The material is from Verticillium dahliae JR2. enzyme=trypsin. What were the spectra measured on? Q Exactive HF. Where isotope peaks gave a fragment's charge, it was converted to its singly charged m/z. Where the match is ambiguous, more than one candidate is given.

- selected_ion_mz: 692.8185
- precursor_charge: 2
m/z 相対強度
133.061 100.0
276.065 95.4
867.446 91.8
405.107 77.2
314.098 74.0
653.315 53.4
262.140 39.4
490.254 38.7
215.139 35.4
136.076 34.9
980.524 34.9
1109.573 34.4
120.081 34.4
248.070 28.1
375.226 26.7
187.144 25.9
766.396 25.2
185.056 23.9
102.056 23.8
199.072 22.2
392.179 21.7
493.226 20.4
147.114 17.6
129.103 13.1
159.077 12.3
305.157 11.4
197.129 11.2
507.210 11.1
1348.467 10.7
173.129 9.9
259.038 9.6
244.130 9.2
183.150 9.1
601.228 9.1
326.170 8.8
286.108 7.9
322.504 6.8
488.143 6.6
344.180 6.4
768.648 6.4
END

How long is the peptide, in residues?
Residue count: 11.

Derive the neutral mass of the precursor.
Result 1383.622 Da; calc: (m/z − 1.00728) × 2.

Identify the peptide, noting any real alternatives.
DC[Carbamidomethyl]EITIYDLDK
Confidence: very strong
Next best: n/a

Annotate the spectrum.
y1 147.114
y2 262.140
y3 375.226
y4 490.254
y5 653.315
y6 766.396
y7 867.446
y8 980.524
y9 1109.573
b2 276.065
b3 405.107
y1-H2O 129.103
y2-H2O 244.130
b5-H2O 601.228
a2 248.070
int(IT-CO) 187.144
int(IT-H2O) 197.129
int(IT) 215.139
int(EIT-H2O) 326.170
int(EIT) 344.180
int(IYD) 392.179
int(TIYD) 493.226
int(YDLD) 507.210
immonium E 102.056
immonium Y 136.076

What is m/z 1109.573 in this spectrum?
The signal at m/z 1109.573 corresponds to y9, namely the last 9 residues (EITIYDLDK), charge 1+.

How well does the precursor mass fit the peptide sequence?
The calculated value is m/z 692.8187, and the resulting error is -0.3 ppm.

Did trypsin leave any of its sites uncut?
No, none.